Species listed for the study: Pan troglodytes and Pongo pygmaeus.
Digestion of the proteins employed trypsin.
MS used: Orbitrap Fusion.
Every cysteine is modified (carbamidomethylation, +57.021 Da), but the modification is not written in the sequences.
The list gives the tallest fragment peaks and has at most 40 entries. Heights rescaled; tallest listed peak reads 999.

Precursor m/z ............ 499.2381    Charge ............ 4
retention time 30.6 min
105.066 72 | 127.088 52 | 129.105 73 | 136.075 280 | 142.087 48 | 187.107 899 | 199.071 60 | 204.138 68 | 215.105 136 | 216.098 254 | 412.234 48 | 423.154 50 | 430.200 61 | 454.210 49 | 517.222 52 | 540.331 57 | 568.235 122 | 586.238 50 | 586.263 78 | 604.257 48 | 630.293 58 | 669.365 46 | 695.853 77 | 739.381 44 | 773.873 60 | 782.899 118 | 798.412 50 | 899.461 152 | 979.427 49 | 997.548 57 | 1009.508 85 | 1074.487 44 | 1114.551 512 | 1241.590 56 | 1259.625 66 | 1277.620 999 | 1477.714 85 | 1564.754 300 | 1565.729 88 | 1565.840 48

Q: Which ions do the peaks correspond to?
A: imm(Y) (136.075); a_2+ (187.107); y_2+ (204.138); b_2+ (215.105); internal SQ (216.098); y_4+ (412.234); b_4+ (430.200); b_5+ (517.222); y_5+ (540.331); b_6-H2O+ (586.238); b_6+ (604.257); y_11-H2O++ (630.293); y_6+ (669.365); y_12++ (695.853); y_13++ (739.381); y_14-H2O++ (773.873); y_14++ (782.899); y_7+ (798.412); y_8+ (899.461); y_9-H2O+ (1009.508); y_10+ (1114.551); y_11-H2O+ (1259.625); y_11+ (1277.620); y_13+ (1477.714); y_14+ (1564.754)

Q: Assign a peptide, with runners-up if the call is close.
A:
#1 DVSQSSIYSQTEEKAHGK	0.99